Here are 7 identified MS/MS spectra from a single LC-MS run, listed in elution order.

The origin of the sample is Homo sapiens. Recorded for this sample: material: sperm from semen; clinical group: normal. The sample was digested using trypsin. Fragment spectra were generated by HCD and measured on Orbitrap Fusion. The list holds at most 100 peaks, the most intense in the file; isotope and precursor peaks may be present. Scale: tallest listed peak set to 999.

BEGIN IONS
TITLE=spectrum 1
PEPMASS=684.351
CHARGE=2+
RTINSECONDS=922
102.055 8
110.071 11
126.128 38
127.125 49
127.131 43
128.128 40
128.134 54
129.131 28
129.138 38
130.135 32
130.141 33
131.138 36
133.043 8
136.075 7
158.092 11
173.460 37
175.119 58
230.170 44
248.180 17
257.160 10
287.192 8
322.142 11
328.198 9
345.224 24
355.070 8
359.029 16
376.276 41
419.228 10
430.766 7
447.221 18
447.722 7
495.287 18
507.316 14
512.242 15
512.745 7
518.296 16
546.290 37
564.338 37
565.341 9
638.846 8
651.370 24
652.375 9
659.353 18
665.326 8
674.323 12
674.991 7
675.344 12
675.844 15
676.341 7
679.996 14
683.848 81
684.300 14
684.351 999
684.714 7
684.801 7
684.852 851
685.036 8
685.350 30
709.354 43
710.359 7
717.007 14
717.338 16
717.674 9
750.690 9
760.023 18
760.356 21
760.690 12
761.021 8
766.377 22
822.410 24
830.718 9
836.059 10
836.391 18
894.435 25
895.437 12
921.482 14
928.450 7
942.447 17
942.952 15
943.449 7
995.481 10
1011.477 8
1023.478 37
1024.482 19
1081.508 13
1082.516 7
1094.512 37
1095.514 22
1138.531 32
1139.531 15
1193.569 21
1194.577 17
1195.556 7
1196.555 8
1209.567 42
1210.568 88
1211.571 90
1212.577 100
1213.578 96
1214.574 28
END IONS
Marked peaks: y1 175.119, y3 345.224, y6 659.353, y7 822.410, y8 921.482, y9 1081.508, b1 287.192, b2 447.221, b3 546.290, b4 709.354, b5 766.377, b6 894.435, b7 1023.478, b8 1094.512, y1-NH3 158.092, y2-NH3 257.160, y3-NH3 328.198, a2 419.228, a3 518.296, a7 995.481, precursor-H2O 2+ 675.344, precursor 2+ 684.351, immonium E 102.055, immonium C(cam) 133.043, immonium Y 136.075, cleaved tag 230.170, reporter 126.128, reporter 127.125, reporter 127.131, reporter 128.128, reporter 128.134, reporter 129.131, reporter 129.138, reporter 130.135, reporter 130.141, reporter 131.138, precursor-H2O 2+ isotope 675.844, precursor-H2O 2+ 2nd isotope 676.341, precursor 2+ isotope 684.852, precursor 2+ 2nd isotope 685.350, b4 isotope 710.359, b6 isotope 895.437, b7 isotope 1024.482, y9 isotope 1082.516, b8 isotope 1095.514
Likeliest peptide: [TMT6plex]-GC[Carbamidomethyl]VYGQEAVR
P(correct): 0.99
Mods: a TMT 6/10/11-plex tag on the N-terminus and carbamidomethylation on C2
Elemental formula: C55[13C]4H95N16[15N]O18S
Intensity explained: 71%
Backbone bonds with an ion: 9 of 9
Source protein: Fatty-acid amide hydrolase 1 (FAAH, O00519)
Residues: 268-277
Observed mass: 1366.687 Da

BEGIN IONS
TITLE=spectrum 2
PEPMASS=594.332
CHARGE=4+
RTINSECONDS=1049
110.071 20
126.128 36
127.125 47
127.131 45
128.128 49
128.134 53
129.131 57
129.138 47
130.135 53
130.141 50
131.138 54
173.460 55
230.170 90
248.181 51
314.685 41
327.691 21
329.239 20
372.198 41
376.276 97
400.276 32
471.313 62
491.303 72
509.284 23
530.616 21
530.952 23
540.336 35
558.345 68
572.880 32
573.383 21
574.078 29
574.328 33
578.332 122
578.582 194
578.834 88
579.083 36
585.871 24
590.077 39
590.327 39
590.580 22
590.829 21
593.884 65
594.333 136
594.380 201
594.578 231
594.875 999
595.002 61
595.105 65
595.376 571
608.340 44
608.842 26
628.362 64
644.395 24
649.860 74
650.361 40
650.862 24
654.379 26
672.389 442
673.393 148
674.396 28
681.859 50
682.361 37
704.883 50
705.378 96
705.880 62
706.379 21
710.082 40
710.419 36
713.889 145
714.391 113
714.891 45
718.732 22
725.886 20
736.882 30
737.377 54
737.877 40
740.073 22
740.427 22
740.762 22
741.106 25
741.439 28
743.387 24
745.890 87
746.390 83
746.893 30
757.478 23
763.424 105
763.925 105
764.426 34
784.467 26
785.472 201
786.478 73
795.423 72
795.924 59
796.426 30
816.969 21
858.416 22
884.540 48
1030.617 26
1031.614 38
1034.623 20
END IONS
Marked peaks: y1 376.276, y2 491.303, y3 628.362, y3 2+ 314.685, y4 743.387, y4 2+ 372.198, y5 858.416, y6 2+ 608.340, y7 2+ 681.859, y8 2+ 745.890, y9 2+ 795.423, y9 3+ 530.616, b1 329.239, b2 400.276, b3 471.313, b4 558.345, b5 672.389, b6 785.472, b7 884.540, y7-CH4SO 2+ 649.860, y8-CH4SO 2+ 713.889, y8-H2O 2+ 736.882, y8-NH3 2+ 737.377, y9-CH4SO 2+ 763.424, b4-H2O 540.336, b5-H2O 654.379, a5 644.395, a6 757.478, precursor-CH4SO 4+ 578.332, precursor-NH3 4+ 590.077, precursor 4+ 594.333, immonium H 110.071, cleaved tag 230.170, reporter 126.128, reporter 127.125, reporter 127.131, reporter 128.128, reporter 128.134, reporter 129.131, reporter 129.138, reporter 130.135, reporter 130.141, reporter 131.138, y9 3+ isotope 530.952, precursor-CH4SO 4+ isotope 578.582, precursor-CH4SO 4+ 2nd isotope 578.834, precursor-CH4SO 4+ 3rd isotope 579.083, precursor-NH3 4+ isotope 590.327, precursor-NH3 4+ 2nd isotope 590.580, precursor-NH3 4+ 3rd isotope 590.829, y6 2+ isotope 608.842, y7-CH4SO 2+ isotope 650.361, y7-CH4SO 2+ 2nd isotope 650.862, b5 isotope 673.393, b5 2nd isotope 674.396, y7 2+ isotope 682.361, y8-CH4SO 2+ isotope 714.391, y8-CH4SO 2+ 2nd isotope 714.891, y8-NH3 2+ isotope 737.877, y8 2+ isotope 746.390, y8 2+ 2nd isotope 746.893, y9-CH4SO 2+ isotope 763.925, y9-CH4SO 2+ 2nd isotope 764.426, b6 isotope 786.478, y9 2+ isotope 795.924, y9 2+ 2nd isotope 796.426
Likeliest peptide: [TMT6plex]-VAASNIVQM[Oxidation]K[TMT6plex]DDHDK[TMT6plex]
P(correct): 0.99
Mods: a TMT 6/10/11-plex tag on the N-terminus, oxidation on M9, a TMT 6/10/11-plex tag on K10 and a TMT 6/10/11-plex tag on K15
Elemental formula: C93[13C]12H175N24[15N]3O32S
Intensity explained: 58%
Backbone bonds with an ion: 14 of 14
Source protein: Proteasome subunit beta type-2 (PSMB2, P49721)
Residues: 20-34
Observed mass: 2373.299 Da

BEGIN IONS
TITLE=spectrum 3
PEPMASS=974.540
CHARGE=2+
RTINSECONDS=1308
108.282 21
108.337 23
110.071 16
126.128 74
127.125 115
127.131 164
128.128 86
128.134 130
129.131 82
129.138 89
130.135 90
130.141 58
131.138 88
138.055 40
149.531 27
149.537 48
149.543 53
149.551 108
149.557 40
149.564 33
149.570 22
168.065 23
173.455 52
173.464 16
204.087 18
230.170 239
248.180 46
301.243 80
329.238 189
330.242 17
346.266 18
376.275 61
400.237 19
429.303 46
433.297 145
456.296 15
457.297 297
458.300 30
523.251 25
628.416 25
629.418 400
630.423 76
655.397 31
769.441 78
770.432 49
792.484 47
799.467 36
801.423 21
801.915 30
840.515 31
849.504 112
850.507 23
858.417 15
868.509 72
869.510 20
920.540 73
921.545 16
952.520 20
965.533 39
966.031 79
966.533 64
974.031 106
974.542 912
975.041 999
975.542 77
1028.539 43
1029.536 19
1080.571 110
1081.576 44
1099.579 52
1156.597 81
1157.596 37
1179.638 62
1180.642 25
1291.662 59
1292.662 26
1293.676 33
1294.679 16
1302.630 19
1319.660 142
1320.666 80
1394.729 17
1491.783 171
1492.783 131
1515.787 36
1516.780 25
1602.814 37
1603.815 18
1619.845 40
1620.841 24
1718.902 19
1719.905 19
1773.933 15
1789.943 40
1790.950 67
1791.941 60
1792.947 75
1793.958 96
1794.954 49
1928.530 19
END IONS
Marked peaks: y1 376.275, y2 433.297, y4 629.418, y5 792.484, y6 849.504, y7 920.540, y8 1080.571, y9 1179.638, y10 1293.676, y11 1394.729, y12 1491.783, y13 1619.845, b1 329.238, b2 457.297, b4 655.397, b5 769.441, b6 868.509, b7 1028.539, b8 1099.579, b9 1156.597, b10 1319.660, b12 1515.787, y13-NH3 1602.814, y13-H2O 2+ 801.423, y13-NH3 2+ 801.915, b10-NH3 1302.630, a1 301.243, a2 429.303, a6 840.515, a10 1291.662, precursor-H2O 2+ 965.533, precursor-NH3 2+ 966.031, precursor 2+ 974.542, cleaved tag 230.170, reporter 126.128, reporter 127.125, reporter 127.131, reporter 128.128, reporter 128.134, reporter 129.131, reporter 129.138, reporter 130.135, reporter 130.141, reporter 131.138, b1 isotope 330.242, b2 isotope 458.300, y4 isotope 630.423, y6 isotope 850.507, b6 isotope 869.510, y7 isotope 921.545, precursor-NH3 2+ isotope 966.533, precursor 2+ isotope 975.041, precursor 2+ 2nd isotope 975.542, b7 isotope 1029.536, y8 isotope 1081.576, b9 isotope 1157.596, y9 isotope 1180.642, a10 isotope 1292.662, y10 isotope 1294.679, b10 isotope 1320.666, y12 isotope 1492.783, b12 isotope 1516.780, y13-NH3 isotope 1603.815, y13 isotope 1620.841
Likeliest peptide: [TMT6plex]-VQPTNVC[Carbamidomethyl]AGYPVGK[TMT6plex]
P(correct): 0.99
Mods: a TMT 6/10/11-plex tag on the N-terminus, carbamidomethylation on C7 and a TMT 6/10/11-plex tag on K14
Elemental formula: C81[13C]8H144N20[15N]2O24S
Intensity explained: 83%
Backbone bonds with an ion: 12 of 13
Source protein: Acrosin (ACR, P10323)
Residues: 219-232
Observed mass: 1947.065 Da

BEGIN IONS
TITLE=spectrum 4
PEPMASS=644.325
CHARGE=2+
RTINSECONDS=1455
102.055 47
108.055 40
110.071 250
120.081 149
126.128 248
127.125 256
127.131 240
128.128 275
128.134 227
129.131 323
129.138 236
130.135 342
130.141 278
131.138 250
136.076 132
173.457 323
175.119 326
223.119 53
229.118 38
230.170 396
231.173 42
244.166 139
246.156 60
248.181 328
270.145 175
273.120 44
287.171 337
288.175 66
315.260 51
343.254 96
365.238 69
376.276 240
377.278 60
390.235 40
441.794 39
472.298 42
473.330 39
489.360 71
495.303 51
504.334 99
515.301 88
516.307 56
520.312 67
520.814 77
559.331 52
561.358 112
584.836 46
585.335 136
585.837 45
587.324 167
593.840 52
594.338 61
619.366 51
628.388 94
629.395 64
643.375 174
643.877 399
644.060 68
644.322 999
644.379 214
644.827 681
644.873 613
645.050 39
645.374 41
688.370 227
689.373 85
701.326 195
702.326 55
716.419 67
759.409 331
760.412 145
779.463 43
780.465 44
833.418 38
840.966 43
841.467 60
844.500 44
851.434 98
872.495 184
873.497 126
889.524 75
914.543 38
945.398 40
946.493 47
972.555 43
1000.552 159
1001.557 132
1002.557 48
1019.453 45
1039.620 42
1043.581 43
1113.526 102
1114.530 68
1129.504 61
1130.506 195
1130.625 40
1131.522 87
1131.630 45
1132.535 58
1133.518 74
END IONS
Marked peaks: y1 175.119, y5 701.326, y7 945.398, b1 343.254, b2 472.298, b3 587.324, b4 688.370, b5 851.434, b7 1113.526, y2-NH3 273.120, b5-H2O 833.418, a1 315.260, a3 559.331, precursor 2+ 644.322, immonium E 102.055, immonium F 120.081, immonium Y 136.076, cleaved tag 230.170, reporter 126.128, reporter 127.125, reporter 127.131, reporter 128.128, reporter 128.134, reporter 129.131, reporter 129.138, reporter 130.135, reporter 130.141, reporter 131.138, cleaved tag isotope 231.173, precursor 2+ isotope 644.827, b4 isotope 689.373, y5 isotope 702.326, b7 isotope 1114.530
Likeliest peptide: [TMT6plex]-LEDTYFDR
P(correct): 0.99
Mods: a TMT 6/10/11-plex tag on the N-terminus
Elemental formula: C55[13C]4H87N12[15N]O19
Intensity explained: 48%
Backbone bonds with an ion: 6 of 7
Source protein: Hydroxymethylglutaryl-CoA synthase, cytoplasmic (HMGCS1, Q01581)
Residues: 306-313
Observed mass: 1286.635 Da

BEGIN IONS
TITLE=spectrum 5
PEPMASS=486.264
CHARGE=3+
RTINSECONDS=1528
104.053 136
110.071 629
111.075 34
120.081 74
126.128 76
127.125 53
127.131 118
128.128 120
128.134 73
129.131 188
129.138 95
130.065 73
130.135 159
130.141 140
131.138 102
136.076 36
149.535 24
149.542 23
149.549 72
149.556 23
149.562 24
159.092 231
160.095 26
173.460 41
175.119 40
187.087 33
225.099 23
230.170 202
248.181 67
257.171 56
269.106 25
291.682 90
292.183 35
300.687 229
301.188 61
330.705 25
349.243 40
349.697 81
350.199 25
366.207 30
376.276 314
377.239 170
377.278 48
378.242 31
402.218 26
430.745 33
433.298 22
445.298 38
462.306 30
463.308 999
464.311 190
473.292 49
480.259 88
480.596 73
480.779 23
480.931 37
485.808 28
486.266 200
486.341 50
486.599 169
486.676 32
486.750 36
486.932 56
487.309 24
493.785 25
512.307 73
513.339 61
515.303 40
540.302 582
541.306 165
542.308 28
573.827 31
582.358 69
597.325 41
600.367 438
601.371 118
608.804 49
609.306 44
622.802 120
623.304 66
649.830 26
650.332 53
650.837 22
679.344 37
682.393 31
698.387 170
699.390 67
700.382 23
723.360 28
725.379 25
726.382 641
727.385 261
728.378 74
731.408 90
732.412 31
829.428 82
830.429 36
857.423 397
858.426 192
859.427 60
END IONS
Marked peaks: y1 376.276, y2 463.308, y3 600.367, y3 2+ 300.687, y4 731.408, y4 2+ 366.207, b1 377.239, b2 540.302, b3 726.382, b4 857.423, y2-H2O 445.298, y3-H2O 582.358, y3-H2O 2+ 291.682, a1 349.243, a2 512.307, a3 698.387, a4 829.428, precursor-H2O 3+ 480.259, precursor 3+ 486.266, int(HS) 225.099, int(MH) 269.106, immonium M 104.053, immonium H 110.071, immonium F 120.081, immonium Y 136.076, immonium W 159.092, cleaved tag 230.170, reporter 126.128, reporter 127.125, reporter 127.131, reporter 128.128, reporter 128.134, reporter 129.131, reporter 129.138, reporter 130.135, reporter 130.141, reporter 131.138, immonium H isotope 111.075, immonium W isotope 160.095, y3-H2O 2+ isotope 292.183, y3 2+ isotope 301.188, y1 isotope 377.278, b1 isotope 378.242, y2 isotope 464.311, precursor-H2O 3+ isotope 480.596, precursor-H2O 3+ 2nd isotope 480.931, precursor 3+ isotope 486.599, precursor 3+ 2nd isotope 486.932, b2 isotope 541.306, b2 2nd isotope 542.308, y3 isotope 601.371, a3 isotope 699.390, b3 isotope 727.385, y4 isotope 732.412, a4 isotope 830.429, b4 isotope 858.426, b4 2nd isotope 859.427
Likeliest peptide: [TMT6plex]-FYWMHSK[TMT6plex]
P(correct): 0.99
Mods: a TMT 6/10/11-plex tag on the N-terminus and a TMT 6/10/11-plex tag on K7
Elemental formula: C65[13C]8H103N13[15N]2O14S
Intensity explained: 84%
Backbone bonds with an ion: 6 of 6
Source protein: Snurportin-1 (SNUPN, O95149)
Residues: 205-211
Observed mass: 1455.770 Da

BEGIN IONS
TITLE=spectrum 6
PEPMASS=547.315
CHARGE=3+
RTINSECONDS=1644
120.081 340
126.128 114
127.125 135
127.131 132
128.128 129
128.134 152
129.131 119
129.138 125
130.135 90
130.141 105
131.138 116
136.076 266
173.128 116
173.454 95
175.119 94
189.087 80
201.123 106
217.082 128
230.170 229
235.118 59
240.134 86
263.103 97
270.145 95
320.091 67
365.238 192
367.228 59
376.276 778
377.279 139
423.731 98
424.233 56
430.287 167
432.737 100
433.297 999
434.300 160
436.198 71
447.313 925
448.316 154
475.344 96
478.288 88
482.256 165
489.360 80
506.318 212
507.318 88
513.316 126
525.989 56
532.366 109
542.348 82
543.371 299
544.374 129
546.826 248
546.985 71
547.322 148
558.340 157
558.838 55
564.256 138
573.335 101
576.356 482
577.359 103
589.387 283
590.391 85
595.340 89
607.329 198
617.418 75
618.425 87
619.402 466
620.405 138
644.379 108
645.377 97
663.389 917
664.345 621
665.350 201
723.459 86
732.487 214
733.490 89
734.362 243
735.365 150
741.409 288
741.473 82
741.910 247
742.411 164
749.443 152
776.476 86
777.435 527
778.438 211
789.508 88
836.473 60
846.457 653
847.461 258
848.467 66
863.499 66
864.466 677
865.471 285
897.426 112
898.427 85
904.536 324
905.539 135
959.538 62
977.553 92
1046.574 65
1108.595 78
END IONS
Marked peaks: y1 376.276, y2 447.313, y3 576.356, y4 663.389, y5 776.476, y6 863.499, b2 478.288, b3 607.329, b4 664.345, b5 777.435, b6 864.466, b7 977.553, y2-NH3 430.287, y3-H2O 558.340, y4-H2O 645.377, b6-H2O 846.457, b7-H2O 959.538, b8-H2O 1046.574, a5 749.443, a6 836.473, int(LS-CO) 173.128, int(SE-CO) 189.087, int(LS) 201.123, int(SE) 217.082, immonium F 120.081, cleaved tag 230.170, reporter 126.128, reporter 127.125, reporter 127.131, reporter 128.128, reporter 128.134, reporter 129.131, reporter 129.138, reporter 130.135, reporter 130.141, reporter 131.138, y1 isotope 377.279, y2 isotope 448.316, y3 isotope 577.359, b4 isotope 665.350, b5 isotope 778.438, b6-H2O isotope 847.461, b6-H2O 2nd isotope 848.467, b6 isotope 865.471
Likeliest peptide: [TMT6plex]-TFEGLSLSEAK[TMT6plex]
P(correct): 0.99
Mods: a TMT 6/10/11-plex tag on the N-terminus and a TMT 6/10/11-plex tag on K11
Elemental formula: C68[13C]8H124N14[15N]2O23
Intensity explained: 55%
Backbone bonds with an ion: 9 of 10
Source protein: Radial spoke head protein 9 homolog (RSPH9, Q9H1X1)
Residues: 172-182
Observed mass: 1638.923 Da

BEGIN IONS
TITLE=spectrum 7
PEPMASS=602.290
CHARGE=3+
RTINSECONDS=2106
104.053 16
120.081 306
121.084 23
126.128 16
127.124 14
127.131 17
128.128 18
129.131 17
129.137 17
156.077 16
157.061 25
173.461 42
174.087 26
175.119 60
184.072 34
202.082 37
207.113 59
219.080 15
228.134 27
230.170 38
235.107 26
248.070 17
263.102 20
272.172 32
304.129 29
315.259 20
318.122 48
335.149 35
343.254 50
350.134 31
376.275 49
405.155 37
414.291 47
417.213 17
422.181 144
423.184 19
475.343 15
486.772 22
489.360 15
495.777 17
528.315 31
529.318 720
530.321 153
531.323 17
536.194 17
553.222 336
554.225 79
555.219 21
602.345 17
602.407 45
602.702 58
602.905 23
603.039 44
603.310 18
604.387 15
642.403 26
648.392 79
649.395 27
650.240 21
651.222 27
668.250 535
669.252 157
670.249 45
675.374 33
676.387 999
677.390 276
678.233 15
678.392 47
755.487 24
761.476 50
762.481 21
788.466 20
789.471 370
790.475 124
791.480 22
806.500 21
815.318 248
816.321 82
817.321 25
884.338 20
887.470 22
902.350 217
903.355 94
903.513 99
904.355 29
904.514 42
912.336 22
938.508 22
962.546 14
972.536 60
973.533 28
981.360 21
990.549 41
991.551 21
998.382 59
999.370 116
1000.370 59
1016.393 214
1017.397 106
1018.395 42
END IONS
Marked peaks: y1 175.119, y2 335.149, y3 422.181, y4 553.222, y5 668.250, y6 815.318, y7 902.350, y8 1016.393, b1 343.254, b2 414.291, b3 529.318, b4 676.387, b5 789.471, b6 903.513, b7 990.549, y2-NH3 318.122, y3-NH3 405.155, y4-NH3 536.194, y5-H2O 650.240, y5-NH3 651.222, y7-H2O 884.338, y8-H2O 998.382, y8-NH3 999.370, b7-H2O 972.536, a1 315.259, a4 648.392, a5 761.476, a7 962.546, int(NS-CO) 174.087, int(NS-H2O) 184.072, int(NS) 202.082, int(SF-CO) 207.113, int(MS) 219.080, int(LN) 228.134, int(SF) 235.107, int(SC[Carbamidomethyl]) 248.070, int(DF) 263.102, int(SFD) 350.134, immonium M 104.053, immonium F 120.081, cleaved tag 230.170, reporter 126.128, reporter 127.124, reporter 127.131, reporter 128.128, reporter 129.131, reporter 129.137, immonium F isotope 121.084, y3 isotope 423.184, b3 isotope 530.321, b3 2nd isotope 531.323, y4 isotope 554.225, a4 isotope 649.395, y5 isotope 669.252, b4 isotope 677.390, b4 2nd isotope 678.392, a5 isotope 762.481, b5 isotope 790.475, b5 2nd isotope 791.480, y6 isotope 816.321, y6 2nd isotope 817.321, y7 isotope 903.355, y7 2nd isotope 904.355, b6 isotope 904.514, b7-H2O isotope 973.533, b7 isotope 991.551, y8-NH3 isotope 1000.370, y8 isotope 1017.397, y8 2nd isotope 1018.395
Likeliest peptide: [TMT6plex]-IADFLNSFDMSC[Carbamidomethyl]R
P(correct): 0.99
Mods: a TMT 6/10/11-plex tag on the N-terminus and carbamidomethylation on C12
Elemental formula: C75[13C]4H122N19[15N]O24S2
Intensity explained: 89%
Backbone bonds with an ion: 12 of 12
Source protein: Protein BRICK1 (BRK1, Q8WUW1)
Residues: 32-44
Observed mass: 1803.848 Da